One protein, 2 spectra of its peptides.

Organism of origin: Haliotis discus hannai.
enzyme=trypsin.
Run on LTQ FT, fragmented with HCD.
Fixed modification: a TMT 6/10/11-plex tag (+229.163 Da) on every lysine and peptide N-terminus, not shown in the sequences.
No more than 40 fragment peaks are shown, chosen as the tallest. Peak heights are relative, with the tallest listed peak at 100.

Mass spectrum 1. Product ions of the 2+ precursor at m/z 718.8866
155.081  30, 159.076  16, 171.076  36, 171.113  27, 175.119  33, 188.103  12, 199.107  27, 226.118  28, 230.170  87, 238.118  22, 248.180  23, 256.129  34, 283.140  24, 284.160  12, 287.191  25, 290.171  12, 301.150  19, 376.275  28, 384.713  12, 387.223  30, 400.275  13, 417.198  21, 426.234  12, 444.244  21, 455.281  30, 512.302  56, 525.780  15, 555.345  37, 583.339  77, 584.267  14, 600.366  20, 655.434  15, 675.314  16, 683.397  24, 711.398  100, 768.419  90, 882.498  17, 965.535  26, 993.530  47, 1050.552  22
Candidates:
- GPAGAQGPQGPTGL | 0.99
Peak labels:
155.081  GP internal
159.076  TG internal
171.113  y2-H2O
199.107  PT internal
226.118  PQ internal
230.170  whole tag
238.118  GPT-H2O internal
256.129  GPT internal
283.140  QGP internal
287.191  b1
290.171  y3
387.223  y4
426.234  y5-H2O
444.244  y5
455.281  b3
512.302  b4
555.345  a5
583.339  b5
711.398  b6
768.419  b7
965.535  a9
993.530  b9
1050.552  b10

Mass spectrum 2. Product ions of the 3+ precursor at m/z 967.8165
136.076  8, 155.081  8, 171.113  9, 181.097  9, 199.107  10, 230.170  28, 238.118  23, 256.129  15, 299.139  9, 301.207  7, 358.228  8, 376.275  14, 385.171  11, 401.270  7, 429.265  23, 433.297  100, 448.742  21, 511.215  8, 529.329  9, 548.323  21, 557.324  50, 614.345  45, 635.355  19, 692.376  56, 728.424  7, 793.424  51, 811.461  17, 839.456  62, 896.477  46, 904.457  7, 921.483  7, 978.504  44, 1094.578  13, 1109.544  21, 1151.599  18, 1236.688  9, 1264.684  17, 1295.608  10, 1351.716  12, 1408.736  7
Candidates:
- AGAQGPQGPTGLSGPTGEMGQTGSDGK | 0.99
Peak labels:
155.081  GP internal
171.113  GL internal
181.097  PT-H2O internal
199.107  PT internal
230.170  whole tag
238.118  GPT-H2O internal
256.129  GPT internal
301.207  b1
358.228  b2
376.275  y1
385.171  PTGE internal
401.270  a3
429.265  b3
433.297  y2
529.329  a4
548.323  y3
557.324  b4
614.345  b5
635.355  y4
692.376  y5
793.424  y6
811.461  a7
839.456  b7
896.477  b8
904.457  y7-NH3
921.483  y7
978.504  y8
1094.578  b10
1109.544  y9
1151.599  b11
1236.688  a12
1264.684  b12
1295.608  y11
1351.716  b13
1408.736  b14

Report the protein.
Type I collagen (A0A3G1ZIU1).

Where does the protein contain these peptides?
GPAGAQGPQGPTGL (739-752), AGAQGPQGPTGLSGPTGEMGQTGSDGK (741-767).

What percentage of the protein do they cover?
Coverage by residue: 29 of 1378 (2%).